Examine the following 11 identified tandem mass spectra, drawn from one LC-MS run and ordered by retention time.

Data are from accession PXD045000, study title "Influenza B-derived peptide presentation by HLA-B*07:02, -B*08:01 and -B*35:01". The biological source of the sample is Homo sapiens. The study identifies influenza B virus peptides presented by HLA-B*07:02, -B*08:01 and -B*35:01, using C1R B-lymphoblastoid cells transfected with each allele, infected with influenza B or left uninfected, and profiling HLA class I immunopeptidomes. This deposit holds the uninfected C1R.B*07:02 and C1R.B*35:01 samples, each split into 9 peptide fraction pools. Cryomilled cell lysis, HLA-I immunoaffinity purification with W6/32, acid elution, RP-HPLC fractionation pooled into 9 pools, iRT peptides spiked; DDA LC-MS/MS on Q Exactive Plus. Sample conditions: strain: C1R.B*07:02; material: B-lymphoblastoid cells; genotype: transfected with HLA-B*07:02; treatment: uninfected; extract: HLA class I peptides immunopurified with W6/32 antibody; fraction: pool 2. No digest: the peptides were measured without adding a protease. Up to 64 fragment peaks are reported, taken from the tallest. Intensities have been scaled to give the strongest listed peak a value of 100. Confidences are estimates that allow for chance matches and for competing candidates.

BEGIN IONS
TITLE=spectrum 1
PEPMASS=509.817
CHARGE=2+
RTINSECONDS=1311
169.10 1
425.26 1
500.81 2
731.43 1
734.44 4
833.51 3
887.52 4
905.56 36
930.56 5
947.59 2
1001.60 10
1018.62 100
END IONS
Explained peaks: b2 (169.10), y3 (425.26), prec-H2O++ (500.81), b7 (731.43), y6-NH3 (734.44), y7-NH3 (833.51), y8-NH3 (930.56), y8 (947.59), prec (1018.62)
Call: APVGIRHRL (confidence 90%)
Formula: C45H79N17O10
Source protein: Mitochondrial import inner membrane translocase subunit Tim17-B (TIMM17B, O60830)

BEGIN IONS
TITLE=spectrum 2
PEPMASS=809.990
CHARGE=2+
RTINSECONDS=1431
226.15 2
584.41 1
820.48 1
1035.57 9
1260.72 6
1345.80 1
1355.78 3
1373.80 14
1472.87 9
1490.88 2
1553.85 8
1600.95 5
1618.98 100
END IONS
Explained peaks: y5 (584.41), b7 (820.48), b9 (1035.57), b11 (1260.72), y12-H2O (1345.80), b12-H2O (1355.78), b12 (1373.80), b13 (1472.87), prec (1618.98)
Call: RVNHVTLSQPKIVK (confidence 90%)
Formula: C72H127N23O19
Source protein: Beta-2-microglobulin (B2M, P61769)

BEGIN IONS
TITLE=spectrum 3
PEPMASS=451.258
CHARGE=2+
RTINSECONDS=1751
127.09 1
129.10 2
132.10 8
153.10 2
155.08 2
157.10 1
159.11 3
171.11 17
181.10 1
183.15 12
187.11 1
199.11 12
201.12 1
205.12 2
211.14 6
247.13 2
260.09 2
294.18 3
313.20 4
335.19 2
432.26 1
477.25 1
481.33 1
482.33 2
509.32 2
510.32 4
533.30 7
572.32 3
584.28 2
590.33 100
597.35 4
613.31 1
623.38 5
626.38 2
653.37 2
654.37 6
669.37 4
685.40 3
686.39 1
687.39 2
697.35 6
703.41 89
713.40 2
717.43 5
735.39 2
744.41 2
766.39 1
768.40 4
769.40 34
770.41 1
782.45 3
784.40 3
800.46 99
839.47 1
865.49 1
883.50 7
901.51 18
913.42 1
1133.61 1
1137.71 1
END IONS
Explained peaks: y1 (132.10), a2 (171.11), b2-H2O (181.10), internal-PL-CO (183.15), b2 (199.11), internal-PL (211.14), b3-H2O (294.18), y4 (432.26), y5 (533.30), y6-H2O (572.32), y6 (590.33), y7-H2O (685.40), y7-NH3 (686.39), y7 (703.41), b7 (713.40), b8 (770.41), y8-H2O (782.45), y8 (800.46), prec (901.51)
Call: TPLGTRSGL (confidence 99%)
Formula: C38H68N12O13
Source protein: Serine/threonine-protein kinase SMG1 (SMG1, Q96Q15)

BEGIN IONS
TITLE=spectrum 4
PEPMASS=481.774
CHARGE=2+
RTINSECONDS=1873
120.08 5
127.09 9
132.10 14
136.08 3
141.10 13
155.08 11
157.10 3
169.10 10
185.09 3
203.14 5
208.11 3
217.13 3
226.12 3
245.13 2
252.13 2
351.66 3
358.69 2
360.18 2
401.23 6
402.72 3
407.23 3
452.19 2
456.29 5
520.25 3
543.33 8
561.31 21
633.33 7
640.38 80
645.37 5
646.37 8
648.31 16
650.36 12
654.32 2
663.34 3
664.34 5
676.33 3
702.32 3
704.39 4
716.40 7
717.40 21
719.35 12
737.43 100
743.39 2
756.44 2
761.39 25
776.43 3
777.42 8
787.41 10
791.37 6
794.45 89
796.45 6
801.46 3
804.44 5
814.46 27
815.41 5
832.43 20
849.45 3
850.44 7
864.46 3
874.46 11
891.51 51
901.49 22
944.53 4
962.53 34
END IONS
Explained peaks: internal-PG-CO (127.09), y1 (132.10), a2 (141.10), internal-PG (155.08), internal-PS-CO (157.10), b2 (169.10), internal-PS (185.09), y2 (203.14), b3-H2O (208.11), b3 (226.12), internal-PGP (252.13), y4 (456.29), y5 (543.33), y6 (640.38), y7 (737.43), b8-NH3 (743.39), y8-NH3 (777.42), y8 (794.45), y9 (891.51)
Call: APGPPSPRAL (confidence 99%)
Formula: C43H71N13O12
Source protein: Armadillo repeat-containing protein 5 (ARMC5, Q96C12)

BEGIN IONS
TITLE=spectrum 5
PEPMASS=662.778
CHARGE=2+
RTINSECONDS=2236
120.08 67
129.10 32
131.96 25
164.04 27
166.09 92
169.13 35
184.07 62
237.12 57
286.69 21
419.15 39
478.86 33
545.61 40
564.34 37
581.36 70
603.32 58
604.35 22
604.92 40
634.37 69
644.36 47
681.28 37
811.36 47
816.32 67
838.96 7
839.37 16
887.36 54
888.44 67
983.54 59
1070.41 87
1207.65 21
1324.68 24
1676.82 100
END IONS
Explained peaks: F immonium (120.08), y1 (166.09), y2 (237.12), b4 (419.15), y8 (681.28), b8 (816.32), b9 (887.36), b12-H2O (1070.41)
Call: SPM[+15.9949]SPQDGAGGSAF (confidence 90%)
Formula: C54H81N15O22S
Source protein: G protein-regulated inducer of neurite outgrowth 1 (GPRIN1, Q7Z2K8)

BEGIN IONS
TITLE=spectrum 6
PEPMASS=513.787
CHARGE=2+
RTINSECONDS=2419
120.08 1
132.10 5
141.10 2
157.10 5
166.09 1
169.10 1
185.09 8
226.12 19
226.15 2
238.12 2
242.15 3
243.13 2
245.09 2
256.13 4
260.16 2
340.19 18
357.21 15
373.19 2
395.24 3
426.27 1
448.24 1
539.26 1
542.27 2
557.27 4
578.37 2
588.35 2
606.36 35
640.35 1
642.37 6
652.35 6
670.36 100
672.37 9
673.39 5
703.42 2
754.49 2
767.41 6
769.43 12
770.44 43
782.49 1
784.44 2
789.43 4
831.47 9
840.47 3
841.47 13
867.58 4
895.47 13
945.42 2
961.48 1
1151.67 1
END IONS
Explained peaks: y1 (132.10), internal-PS-CO (157.10), internal-PS (185.09), internal-PQ (226.12), b2 (226.15), y2-H2O (242.15), y2-NH3 (243.13), internal-PM[+15.9949] (245.09), y2 (260.16), y3-NH3 (340.19), y3 (357.21), b3 (373.19), b8++ (448.24), b5-H2O (539.26), internal-PM[+15.9949]PSL (542.27), b5 (557.27), b6-CH4SO (606.36), a6 (642.37), b6-H2O (652.35), b6 (670.36), b7-CH4SO (703.42), b7 (767.41), b8-CH4SO (831.47), b8 (895.47)
Call: KPM[+15.9949]PSLPQL (confidence 99%)
Formula: C46H79N11O13S
Source protein: Centrosomal protein of 104 kDa (CEP104, O60308)

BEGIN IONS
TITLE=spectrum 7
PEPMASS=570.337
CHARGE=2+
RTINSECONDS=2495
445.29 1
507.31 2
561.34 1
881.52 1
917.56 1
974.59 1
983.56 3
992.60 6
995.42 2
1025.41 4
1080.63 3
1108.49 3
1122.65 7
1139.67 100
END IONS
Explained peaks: prec-H2O++ (561.34), b8 (917.56), b9 (974.59), y9 (983.56), prec (1139.67)
Call: RPRIPSPIGF (confidence 90%)
Formula: C53H86N16O12
Source protein: Eukaryotic translation initiation factor 4E transporter (EIF4ENIF1, Q9NRA8)

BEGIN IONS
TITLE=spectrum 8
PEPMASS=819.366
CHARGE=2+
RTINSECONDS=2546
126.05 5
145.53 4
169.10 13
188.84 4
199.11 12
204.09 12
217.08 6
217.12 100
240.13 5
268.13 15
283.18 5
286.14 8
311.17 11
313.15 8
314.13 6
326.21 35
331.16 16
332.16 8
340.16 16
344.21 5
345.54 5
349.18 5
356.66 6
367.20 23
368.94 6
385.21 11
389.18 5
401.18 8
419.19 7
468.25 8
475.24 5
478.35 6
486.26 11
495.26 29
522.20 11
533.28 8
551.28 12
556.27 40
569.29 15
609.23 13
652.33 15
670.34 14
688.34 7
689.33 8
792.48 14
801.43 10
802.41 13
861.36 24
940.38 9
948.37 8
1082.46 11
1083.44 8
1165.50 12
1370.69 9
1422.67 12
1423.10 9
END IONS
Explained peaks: y2-H2O (199.11), y2 (217.12), b3 (240.13), a4 (283.18), b4 (311.17), y3-H2O (313.15), y3-NH3 (314.13), y3 (331.16), internal-PAY (332.16), internal-PGAN (340.16), internal-PAYS (419.19), internal-PNM[+15.9949]Y (522.20), y6 (556.27), b10 (1082.46)
Call: AAPAYSPNM[+15.9949]YPGANPT (confidence 90%)
Formula: C72H104N18O24S
Source protein: Myelin-associated neurite-outgrowth inhibitor (FAM168B, A1KXE4)

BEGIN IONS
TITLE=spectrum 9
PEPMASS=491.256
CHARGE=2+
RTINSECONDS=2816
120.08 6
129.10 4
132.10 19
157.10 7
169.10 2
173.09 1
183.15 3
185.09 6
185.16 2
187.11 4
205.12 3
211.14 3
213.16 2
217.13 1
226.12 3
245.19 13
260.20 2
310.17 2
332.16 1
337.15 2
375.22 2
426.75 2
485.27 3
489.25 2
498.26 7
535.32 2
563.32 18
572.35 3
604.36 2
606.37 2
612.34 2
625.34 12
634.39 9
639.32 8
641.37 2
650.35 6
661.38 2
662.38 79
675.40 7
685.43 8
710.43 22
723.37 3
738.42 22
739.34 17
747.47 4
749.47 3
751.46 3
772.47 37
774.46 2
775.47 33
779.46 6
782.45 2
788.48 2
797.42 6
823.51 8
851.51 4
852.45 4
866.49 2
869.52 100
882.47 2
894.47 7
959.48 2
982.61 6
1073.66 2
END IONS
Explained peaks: y1 (132.10), a2 (157.10), b2 (185.09), y2 (260.20), b3 (332.16), y3 (375.22), y4-H2O (485.27), y5 (650.35), y6 (797.42), y7 (894.47)
Call: SPFFQDKL (confidence 90%)
Formula: C47H68N10O13
Likely interfering peptide: IPSIRNGIL [z=2] - b2 (211.14), y2 (245.19), y5 (572.35), y6 (685.43), y7 (772.47), b8 (851.51), y8 (869.52)

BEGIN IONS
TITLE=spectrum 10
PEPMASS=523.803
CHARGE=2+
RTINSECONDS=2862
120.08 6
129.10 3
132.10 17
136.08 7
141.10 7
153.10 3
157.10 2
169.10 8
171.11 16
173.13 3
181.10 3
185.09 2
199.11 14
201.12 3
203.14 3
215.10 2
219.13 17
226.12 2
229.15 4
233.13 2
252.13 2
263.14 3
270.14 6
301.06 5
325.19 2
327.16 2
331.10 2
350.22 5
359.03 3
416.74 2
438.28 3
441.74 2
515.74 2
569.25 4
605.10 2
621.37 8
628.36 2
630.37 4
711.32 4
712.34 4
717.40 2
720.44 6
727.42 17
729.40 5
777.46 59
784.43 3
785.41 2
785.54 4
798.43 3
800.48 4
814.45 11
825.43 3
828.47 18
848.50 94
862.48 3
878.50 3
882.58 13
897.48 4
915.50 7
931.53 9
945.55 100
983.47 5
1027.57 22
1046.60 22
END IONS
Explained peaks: F immonium (120.08), internal-GV-CO (129.10), y1 (132.10), internal-PA-CO (141.10), internal-GV (157.10), internal-PA (169.10), a2 (171.11), b2-H2O (181.10), b2 (199.11), y2-H2O (201.12), y2 (219.13), internal-PAG (226.12), b3-H2O (252.13), b3 (270.14), internal-PAGV (325.19), b4 (327.16), y5 (621.37), internal-PAGVRF (628.36), y6 (720.44), b7 (729.40), y7 (777.46), a8 (800.48), b8 (828.47), y8 (848.50), b9 (915.50), y9 (945.55), prec (1046.60)
Call: TPAGVRFVSL (confidence 99%)
Formula: C48H79N13O13
Source protein: Integrator complex subunit 2 (INTS2, Q9H0H0)

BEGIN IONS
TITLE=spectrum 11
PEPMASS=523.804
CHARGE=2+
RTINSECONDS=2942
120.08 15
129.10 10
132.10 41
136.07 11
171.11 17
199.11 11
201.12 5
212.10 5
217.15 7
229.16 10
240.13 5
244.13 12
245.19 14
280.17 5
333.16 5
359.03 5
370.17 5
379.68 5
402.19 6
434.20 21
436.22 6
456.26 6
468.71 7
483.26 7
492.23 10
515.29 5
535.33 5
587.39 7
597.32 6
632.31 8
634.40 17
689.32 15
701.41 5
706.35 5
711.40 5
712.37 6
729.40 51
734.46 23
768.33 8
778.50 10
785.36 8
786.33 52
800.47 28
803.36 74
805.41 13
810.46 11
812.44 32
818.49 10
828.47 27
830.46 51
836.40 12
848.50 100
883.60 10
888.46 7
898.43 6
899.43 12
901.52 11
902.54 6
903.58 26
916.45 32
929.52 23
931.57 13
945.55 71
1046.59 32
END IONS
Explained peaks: F immonium (120.08), a2 (171.11), b2 (199.11), y2 (217.15), b8-H2O++ (456.26), prec-NH3++ (515.29), y5 (587.39), a6 (701.41), b6-H2O (711.40), b6-NH3 (712.37), b6 (729.40), y6 (734.46), b7-H2O (812.44), b7 (830.46), y7 (848.50), b8 (929.52), y8 (945.55)
Call: TPNFRITVV (confidence 99%)
Formula: C48H79N13O13